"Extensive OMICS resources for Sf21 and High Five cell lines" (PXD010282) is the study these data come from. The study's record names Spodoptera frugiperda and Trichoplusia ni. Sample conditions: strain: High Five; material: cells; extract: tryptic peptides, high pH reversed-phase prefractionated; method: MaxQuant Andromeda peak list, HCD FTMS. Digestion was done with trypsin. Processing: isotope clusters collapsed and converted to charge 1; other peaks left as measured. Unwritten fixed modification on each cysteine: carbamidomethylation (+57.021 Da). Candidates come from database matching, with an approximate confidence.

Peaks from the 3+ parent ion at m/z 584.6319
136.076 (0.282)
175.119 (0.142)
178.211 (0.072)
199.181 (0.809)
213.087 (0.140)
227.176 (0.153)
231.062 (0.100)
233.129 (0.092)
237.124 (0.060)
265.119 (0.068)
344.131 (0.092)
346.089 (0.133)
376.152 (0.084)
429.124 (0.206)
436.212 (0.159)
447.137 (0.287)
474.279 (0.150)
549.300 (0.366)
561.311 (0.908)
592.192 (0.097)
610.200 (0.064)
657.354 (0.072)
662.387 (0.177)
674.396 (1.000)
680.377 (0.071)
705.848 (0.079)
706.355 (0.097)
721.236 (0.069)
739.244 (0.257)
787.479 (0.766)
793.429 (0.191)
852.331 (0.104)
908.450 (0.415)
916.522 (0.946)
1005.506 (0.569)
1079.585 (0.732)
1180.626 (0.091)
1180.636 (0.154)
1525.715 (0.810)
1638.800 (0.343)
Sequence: IIDDDTYEIISNGKR (prob. 99%)
PTMs: none | Error: +0.1 ppm | Matched intensity: 70% | Bond coverage: 11 of 14 | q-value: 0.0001 | From protein: Flavin-containing monooxygenase (LOC113494838, A0A7E5VLR0) | Protein positions: 413-427 | Observed mass: 1750.874 Da | Order not shown by the fragments: N12-K14
Assignments: 136.076 = Imm-Y | 175.119 = y1 | 199.181 = a2 | 227.176 = b2 | 231.062 = internal DD | 237.124 = internal TY-CO | 265.119 = internal TY | 346.089 = internal DDD | 447.137 = internal DDDT | 474.279 = y4 | 561.311 = y5 | 674.396 = y6 | 705.848 = y12^2 | 706.355 = y12^2 M+1 | 787.479 = y7 | 916.522 = y8 | 1079.585 = y9 | 1180.636 = y10 | 1525.715 = y13 | 1638.800 = y14